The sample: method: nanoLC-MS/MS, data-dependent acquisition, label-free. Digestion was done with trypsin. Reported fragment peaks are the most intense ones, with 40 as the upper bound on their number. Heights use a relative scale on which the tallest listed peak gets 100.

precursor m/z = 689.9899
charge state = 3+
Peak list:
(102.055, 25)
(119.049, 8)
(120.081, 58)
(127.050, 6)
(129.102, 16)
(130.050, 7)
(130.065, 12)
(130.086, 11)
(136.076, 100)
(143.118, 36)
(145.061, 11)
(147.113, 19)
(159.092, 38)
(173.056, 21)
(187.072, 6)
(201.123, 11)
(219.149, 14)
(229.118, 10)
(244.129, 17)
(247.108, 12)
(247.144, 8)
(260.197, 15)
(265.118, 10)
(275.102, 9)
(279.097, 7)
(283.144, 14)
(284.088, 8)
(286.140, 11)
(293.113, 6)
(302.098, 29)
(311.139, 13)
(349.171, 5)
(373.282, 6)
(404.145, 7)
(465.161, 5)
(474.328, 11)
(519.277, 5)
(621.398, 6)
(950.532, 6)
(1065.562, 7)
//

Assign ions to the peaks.
102.055 imm(E) | 120.081 imm(F) | 129.102 y1-H2O | 130.086 y1-NH3 | 136.076 imm(Y) | 145.061 a2 | 147.113 y1 | 173.056 b2 | 187.072 int. GE | 201.123 int. VE-CO | 219.149 int. FV-CO | 229.118 int. VE | 247.144 int. FV | 260.197 y2 | 265.118 int. EY-CO | 275.102 int. EY-H2O | 279.097 int. YD | 283.144 int. YF-CO | 284.088 b3-H2O | 293.113 int. EY | 302.098 b3 | 311.139 int. YF | 373.282 y3 | 465.161 b4 | 474.328 y4 | 621.398 y5 | 950.532 y9 | 1065.562 y10

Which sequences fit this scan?
DGEYFVEYDGGNTFTILK
Reliability: 99%

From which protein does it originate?
Major urinary protein (P02761), residues 96 to 113; it is shared, with other genes numbering 8.